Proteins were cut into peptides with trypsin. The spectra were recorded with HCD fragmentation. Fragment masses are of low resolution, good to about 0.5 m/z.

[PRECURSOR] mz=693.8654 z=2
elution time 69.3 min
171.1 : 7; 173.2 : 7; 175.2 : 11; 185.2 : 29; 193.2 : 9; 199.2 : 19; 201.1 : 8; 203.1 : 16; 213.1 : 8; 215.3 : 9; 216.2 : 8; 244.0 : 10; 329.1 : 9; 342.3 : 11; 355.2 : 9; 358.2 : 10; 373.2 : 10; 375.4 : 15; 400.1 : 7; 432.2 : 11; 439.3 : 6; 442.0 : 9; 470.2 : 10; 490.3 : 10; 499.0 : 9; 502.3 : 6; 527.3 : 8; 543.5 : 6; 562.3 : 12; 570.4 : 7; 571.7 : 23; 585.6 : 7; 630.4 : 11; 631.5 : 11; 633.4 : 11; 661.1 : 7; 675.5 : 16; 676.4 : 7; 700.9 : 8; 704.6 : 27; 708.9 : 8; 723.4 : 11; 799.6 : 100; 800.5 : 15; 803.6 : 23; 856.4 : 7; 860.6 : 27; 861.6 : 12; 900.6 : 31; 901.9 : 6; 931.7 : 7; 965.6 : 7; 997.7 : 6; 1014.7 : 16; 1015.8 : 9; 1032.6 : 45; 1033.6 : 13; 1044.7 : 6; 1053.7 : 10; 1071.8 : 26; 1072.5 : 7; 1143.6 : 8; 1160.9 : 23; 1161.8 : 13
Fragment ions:
* 631.5 = y5
* 799.6 = y7
* 900.6 = y8
* 1014.7 = y9
* 1071.8 = y10
* 203.1 = b2
* 373.2 = b4
* 997.7 = y9-NH3
* 1053.7 = y10-H2O
* 185.2 = b2-H2O
* 355.2 = b4-H2O
* 470.2 = b5-NH3
* 570.4 = b6-H2O
* 175.2 = y1 or a2
* 800.5 = y7 isotope
* 1015.8 = y9 isotope
Candidate peptides:
1) SDLGNTPAETLLR (99%)
Modifications: none
Elemental formula: C58H99N17O22
Intensity explained: 36%
Bonds covered: 6 of 12